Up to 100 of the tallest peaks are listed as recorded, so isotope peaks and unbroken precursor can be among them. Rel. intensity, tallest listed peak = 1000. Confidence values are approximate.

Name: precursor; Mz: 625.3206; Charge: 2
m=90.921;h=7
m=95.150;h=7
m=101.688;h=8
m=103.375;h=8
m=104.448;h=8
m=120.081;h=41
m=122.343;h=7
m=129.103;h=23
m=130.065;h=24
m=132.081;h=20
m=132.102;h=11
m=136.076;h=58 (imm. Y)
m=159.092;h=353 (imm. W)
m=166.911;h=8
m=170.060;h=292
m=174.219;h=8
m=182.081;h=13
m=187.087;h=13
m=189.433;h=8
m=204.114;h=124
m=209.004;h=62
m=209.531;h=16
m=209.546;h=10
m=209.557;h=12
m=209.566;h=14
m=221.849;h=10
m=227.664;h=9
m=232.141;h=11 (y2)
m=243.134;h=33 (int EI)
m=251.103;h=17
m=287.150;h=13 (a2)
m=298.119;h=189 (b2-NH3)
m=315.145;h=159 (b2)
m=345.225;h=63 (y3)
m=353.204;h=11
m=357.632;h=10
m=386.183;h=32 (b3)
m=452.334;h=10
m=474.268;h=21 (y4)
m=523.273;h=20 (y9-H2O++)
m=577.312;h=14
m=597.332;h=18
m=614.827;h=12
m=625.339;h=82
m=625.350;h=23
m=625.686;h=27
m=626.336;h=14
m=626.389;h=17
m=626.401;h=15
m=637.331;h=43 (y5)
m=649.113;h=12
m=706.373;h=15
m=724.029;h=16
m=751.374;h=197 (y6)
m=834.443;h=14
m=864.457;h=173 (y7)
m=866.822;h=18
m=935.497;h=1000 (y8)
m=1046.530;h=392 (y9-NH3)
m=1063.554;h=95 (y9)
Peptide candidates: {"WQALNYEIRG": "99%"}
Modifications: none | Molecular formula: C57H84N16O16 | Precursor mass error: +1.2 ppm | Explained intensity: 72% | Bond coverage: 8 of 9 | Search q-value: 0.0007 | Organism: Homo sapiens | Precursor neutral mass: 1248.627 Da | Residues the ladder does not order: R9-G10

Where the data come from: Sample species: Homo sapiens. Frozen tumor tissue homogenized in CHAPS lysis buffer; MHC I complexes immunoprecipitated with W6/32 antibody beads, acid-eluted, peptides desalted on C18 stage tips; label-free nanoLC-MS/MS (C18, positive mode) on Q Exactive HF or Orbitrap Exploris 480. The sample: material: lung tumor tissue; clinical group: non-small cell lung carcinoma; extract: MHC class I immunoprecipitation (W6/32), eluted peptides. Enzyme field: none; sample not digested.